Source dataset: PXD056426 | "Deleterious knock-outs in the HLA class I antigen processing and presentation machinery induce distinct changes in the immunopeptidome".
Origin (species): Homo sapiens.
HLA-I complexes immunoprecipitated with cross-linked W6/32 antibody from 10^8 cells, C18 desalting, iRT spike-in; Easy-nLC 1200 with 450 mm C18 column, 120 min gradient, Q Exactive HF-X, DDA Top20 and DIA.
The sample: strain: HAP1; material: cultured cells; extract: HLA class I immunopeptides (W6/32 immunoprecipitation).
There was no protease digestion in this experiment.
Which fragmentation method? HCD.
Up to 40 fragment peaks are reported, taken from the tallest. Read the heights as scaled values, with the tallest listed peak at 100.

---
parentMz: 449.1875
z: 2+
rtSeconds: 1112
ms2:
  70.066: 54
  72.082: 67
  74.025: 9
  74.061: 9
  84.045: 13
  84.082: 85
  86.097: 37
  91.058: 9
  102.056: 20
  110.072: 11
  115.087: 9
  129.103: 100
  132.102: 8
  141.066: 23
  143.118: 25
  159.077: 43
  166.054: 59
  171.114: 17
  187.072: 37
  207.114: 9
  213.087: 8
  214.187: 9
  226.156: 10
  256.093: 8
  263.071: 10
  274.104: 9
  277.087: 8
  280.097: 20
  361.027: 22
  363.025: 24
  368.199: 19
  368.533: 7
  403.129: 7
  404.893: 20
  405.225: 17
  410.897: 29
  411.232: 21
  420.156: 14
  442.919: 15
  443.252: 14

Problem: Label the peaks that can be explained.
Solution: 166.054 -> y1 +M(+15.99) | 280.097 -> y2 +N | 187.072 -> b2 +GE | 274.104 -> b3 +S | 263.071 -> y2-NH3 | 420.156 -> y4-H2O | 256.093 -> b3-H2O | 159.077 -> a2 | 72.082 -> imm V | 74.061 -> imm T | 84.045 -> imm E-H2O | 102.056 -> imm E

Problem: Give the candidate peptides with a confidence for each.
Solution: GESSVGTNM(+15.99)
Probability: 99%

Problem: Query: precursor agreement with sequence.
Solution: Referenced to the computed m/z of 449.1846, the error is +6.6 ppm.

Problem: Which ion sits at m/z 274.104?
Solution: At m/z 274.104 the ion is b3, which denotes the first 3 residues (GES), charge 1+.

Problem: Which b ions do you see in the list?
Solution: b2 and b3.

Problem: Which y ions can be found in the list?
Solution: y1 and y2.